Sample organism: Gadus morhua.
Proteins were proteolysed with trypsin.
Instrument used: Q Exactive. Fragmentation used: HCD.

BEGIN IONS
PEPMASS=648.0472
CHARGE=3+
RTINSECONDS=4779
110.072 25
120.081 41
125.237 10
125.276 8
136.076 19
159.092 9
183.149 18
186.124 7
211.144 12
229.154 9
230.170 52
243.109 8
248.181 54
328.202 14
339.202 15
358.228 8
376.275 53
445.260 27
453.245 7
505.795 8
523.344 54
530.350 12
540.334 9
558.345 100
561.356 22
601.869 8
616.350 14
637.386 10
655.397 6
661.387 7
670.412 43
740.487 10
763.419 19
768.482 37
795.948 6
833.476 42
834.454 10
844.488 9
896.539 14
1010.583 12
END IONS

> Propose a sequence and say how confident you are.
1. (+229.16)-QSLPLQNVYFFK(+229.16), probability 0.99

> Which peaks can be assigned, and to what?
immonium F 120.081, immonium Y 136.076, int. LP-CO 183.149, int. LP 211.144, cleaved tag 230.170, int. QN 243.109, int. PLQ 339.202, b1 358.228, y1 376.275, b2 445.260, int. PLQN 453.245, y2 523.344, a3 530.350, b3-H2O 540.334, b3 558.345, b4-H2O 637.386, b4 655.397, y3 670.412, a5 740.487, b5 768.482, y4 833.476, b6 896.539, b7 1010.583

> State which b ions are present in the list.
b1, b2, b3, b4, b5, b6 and b7.

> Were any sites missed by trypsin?
Zero missed sites.

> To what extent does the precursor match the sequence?
Calc. m/z 648.0449, error +3.5 ppm.